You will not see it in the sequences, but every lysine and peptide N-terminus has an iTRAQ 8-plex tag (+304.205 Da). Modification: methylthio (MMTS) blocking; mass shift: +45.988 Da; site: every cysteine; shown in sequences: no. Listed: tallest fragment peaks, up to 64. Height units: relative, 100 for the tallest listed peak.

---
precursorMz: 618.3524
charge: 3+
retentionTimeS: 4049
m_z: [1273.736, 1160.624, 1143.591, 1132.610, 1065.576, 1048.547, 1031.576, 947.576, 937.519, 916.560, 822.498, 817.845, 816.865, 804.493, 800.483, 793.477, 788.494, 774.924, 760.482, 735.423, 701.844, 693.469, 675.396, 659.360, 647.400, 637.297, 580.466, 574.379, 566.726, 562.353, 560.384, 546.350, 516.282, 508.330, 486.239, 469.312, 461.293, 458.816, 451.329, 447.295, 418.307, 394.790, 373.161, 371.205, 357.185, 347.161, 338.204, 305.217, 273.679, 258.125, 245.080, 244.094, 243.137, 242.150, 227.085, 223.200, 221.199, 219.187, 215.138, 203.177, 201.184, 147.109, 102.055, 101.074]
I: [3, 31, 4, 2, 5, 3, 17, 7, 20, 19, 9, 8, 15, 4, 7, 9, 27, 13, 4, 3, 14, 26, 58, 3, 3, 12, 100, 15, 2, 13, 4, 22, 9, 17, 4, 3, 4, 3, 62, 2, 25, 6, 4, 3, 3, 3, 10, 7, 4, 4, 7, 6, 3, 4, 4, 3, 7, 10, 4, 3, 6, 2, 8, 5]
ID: LQELQDELEK (confidence 0.99)
Elemental formula: C67[13C]14H137N19[15N]2O27 | Calculated mass: 1852.0403 Da | Precursor error: -2.7 ppm
Fragment ions: 101.074 is Imm-Q, 102.055 is Imm-E, 215.138 is internal-EL-CO, 242.150 is internal-LQ, 243.137 is internal-EL, 244.094 is internal-QD, 245.080 is internal-DE, 305.217 is intact tag, 357.185 is internal-LQD, 418.307 is b(1), 451.329 is y(1), 546.350 is b(2), 562.353 is y(2)-H2O, 647.400 is a(3), 675.396 is b(3), 693.469 is y(3), 788.494 is b(4), 804.493 is y(4)-H2O, 822.498 is y(4), 916.560 is b(5), 937.519 is y(5), 1031.576 is b(6), 1048.547 is y(6)-NH3, 1065.576 is y(6), 1143.591 is b(7)-NH3, 1160.624 is b(7), 1273.736 is b(8)

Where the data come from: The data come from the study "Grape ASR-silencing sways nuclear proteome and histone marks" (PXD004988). Sampled organism(s): Vitis vinifera. Recorded for this sample: strain: 41B embryogenic cell line; material: nuclei of embryogenic suspension cells; medium: half-strength MS medium with glycerol, maltose and naphthoxyacetic acid; extract: NaCl fraction (nucleosolic proteins); itraq mix: wild type (4 channels) and VvMSA-RNAi (4 channels). The protein sample was treated with trypsin for digestion. MS used: LTQ Orbitrap Velos.